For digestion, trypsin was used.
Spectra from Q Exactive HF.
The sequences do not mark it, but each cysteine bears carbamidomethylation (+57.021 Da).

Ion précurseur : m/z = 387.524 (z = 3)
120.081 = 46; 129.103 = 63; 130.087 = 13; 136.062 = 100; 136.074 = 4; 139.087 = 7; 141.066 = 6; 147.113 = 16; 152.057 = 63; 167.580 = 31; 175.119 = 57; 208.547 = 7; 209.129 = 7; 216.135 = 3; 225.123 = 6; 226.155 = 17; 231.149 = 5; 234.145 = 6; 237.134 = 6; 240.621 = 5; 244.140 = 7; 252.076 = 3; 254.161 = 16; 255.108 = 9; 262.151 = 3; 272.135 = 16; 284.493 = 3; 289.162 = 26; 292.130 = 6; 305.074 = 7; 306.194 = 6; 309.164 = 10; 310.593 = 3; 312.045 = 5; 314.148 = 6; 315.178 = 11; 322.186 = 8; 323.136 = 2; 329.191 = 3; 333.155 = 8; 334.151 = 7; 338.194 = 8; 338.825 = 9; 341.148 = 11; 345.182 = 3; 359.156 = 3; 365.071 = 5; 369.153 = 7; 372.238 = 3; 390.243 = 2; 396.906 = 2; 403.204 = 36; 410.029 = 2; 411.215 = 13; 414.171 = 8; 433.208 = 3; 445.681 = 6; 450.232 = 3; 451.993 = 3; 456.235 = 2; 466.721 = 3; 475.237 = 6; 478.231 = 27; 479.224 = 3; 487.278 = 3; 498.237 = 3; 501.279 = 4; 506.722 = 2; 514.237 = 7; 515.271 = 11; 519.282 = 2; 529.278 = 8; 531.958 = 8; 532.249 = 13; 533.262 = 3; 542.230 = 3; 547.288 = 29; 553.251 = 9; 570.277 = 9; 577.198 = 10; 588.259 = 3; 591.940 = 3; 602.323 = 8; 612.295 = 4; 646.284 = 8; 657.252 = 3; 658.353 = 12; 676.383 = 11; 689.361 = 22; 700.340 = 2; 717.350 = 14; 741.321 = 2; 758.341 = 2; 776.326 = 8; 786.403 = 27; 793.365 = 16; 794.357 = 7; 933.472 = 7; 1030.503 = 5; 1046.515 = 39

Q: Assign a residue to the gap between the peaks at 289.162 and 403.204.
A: Measured gap 114.042 versus residue mass 114.043: a match to asparagine (N).

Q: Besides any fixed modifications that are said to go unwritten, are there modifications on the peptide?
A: No, none.

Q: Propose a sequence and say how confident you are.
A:
1) NPRFNENNR (99%)

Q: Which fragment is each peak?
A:
120.081: immonium F
175.119: y1
272.135: y2-NH3
289.162: y2
403.204: y3
466.721: y7-NH3++
475.237: y7++
487.278: a4
498.237: b4-NH3
514.237: y4-H2O
515.271: b4
532.249: y4
612.295: b5-NH3
646.284: y5
741.321: b6-NH3
776.326: y6-NH3
793.365: y6
1046.515: y8

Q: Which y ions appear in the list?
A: y1, y2, y3, y4, y5, y6, y7 and y8.

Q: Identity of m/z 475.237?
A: The signal at m/z 475.237 corresponds to y7++, namely the last 7 residues (RFNENNR), charge 2+.

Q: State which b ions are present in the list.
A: b4.

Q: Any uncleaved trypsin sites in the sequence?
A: Missed after R3; count 1.